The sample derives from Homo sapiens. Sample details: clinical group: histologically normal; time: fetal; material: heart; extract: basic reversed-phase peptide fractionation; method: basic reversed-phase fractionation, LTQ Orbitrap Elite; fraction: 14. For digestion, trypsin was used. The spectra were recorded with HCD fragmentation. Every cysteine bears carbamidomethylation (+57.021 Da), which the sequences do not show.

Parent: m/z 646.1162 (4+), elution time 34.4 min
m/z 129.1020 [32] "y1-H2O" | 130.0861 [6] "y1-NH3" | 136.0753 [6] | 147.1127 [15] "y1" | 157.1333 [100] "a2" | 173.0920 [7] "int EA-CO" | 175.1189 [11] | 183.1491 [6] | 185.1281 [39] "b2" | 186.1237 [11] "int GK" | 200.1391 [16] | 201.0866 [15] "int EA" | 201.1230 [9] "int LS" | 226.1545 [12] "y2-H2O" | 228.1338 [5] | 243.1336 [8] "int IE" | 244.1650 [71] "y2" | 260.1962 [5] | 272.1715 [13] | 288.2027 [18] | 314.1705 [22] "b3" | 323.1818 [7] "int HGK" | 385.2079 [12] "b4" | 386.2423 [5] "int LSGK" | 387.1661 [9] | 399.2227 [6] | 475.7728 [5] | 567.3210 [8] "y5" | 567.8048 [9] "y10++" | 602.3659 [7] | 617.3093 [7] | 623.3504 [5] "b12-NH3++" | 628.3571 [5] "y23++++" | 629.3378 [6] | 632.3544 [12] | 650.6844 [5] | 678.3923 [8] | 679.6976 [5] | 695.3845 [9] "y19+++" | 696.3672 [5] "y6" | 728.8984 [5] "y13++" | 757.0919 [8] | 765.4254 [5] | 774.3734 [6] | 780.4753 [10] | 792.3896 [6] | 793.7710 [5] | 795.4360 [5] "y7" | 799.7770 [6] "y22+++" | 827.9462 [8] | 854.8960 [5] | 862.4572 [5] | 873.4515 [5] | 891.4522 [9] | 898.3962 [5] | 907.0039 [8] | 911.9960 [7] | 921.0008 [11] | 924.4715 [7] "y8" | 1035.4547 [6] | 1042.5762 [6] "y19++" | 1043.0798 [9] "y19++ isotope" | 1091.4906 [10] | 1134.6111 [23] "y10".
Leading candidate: AIEALSGKIELHGKPIEVEHSVPK
Assignment confidence: confident
Modified residues: none | Elemental formula: C116H193N31O35 | Calculated mass: 2580.4275 Da | Share of listed intensity explained: 64% | Cleavages seen: 13 of 23 | Protein match: Insulin-like growth factor 2 mRNA-binding protein 3 (IGF2BP3, O00425) | Protein positions: 53-76 | Protein's organism: Homo sapiens | Precursor neutral mass: 2580.436 Da | Order taken from the database: S6-L11, H12-K14, P15-I16, H20-V22